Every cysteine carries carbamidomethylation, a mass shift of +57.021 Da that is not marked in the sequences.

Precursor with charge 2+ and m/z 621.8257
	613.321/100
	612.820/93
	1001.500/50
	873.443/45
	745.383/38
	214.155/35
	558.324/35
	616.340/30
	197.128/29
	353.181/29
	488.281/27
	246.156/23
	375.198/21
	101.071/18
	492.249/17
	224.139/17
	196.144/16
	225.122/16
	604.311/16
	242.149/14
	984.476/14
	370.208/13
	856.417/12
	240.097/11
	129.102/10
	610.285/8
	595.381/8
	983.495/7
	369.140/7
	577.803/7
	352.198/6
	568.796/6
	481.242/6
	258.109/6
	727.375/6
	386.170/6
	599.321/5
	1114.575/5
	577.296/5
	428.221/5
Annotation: [(101.071, "a(1)"), (214.155, "a(2)"), (224.139, "b(2)-H2O"), (225.122, "b(2)-NH3"), (240.097, "internal QE-H2O"), (242.149, "b(2)"), (246.156, "y(2)"), (258.109, "internal QE"), (352.198, "b(3)-H2O"), (353.181, "b(3)-NH3"), (370.208, "b(3)"), (375.198, "y(3)"), (386.170, "internal QQE"), (428.221, "y(7)-H2O^2+"), (481.242, "b(4)-NH3"), (488.281, "y(4)"), (492.249, "y(8)-H2O^2+"), (577.296, "b(9)^2+"), (577.803, "b(9)^2+ isotope"), (610.285, "b(5)-NH3"), (612.820, "precursor-H2O^2+"), (613.321, "precursor-H2O^2+ isotope"), (616.340, "y(5)"), (727.375, "y(6)-H2O"), (745.383, "y(6)"), (856.417, "y(7)-NH3"), (873.443, "y(7)"), (983.495, "y(8)-H2O"), (984.476, "y(8)-NH3"), (1001.500, "y(8)"), (1114.575, "y(9)")]
Putative peptide: QLQQEQLERA
Certainty: 99%
Formula: C51H87N17O19
Calculated mass: 1241.6364 Da
Precursor mass error: +0.3 ppm
Bonds covered: 9 of 9
Order not fixed by the main ion series: none

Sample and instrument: Synthetic tryptic peptides representing human proteins were made in pools of about 1,000 peptides and measured by LC-MS/MS. Runs differ by peptide pool and by fragmentation method (HCD, CID, ETD, EThCD), to build a spectral library for deep-learning spectrum prediction. The sample: run type: standard; material: synthetic tryptic peptide pool. MS2 spectra: HCD, acquired on Orbitrap Fusion ETD. Origin: chemical peptide synthesis.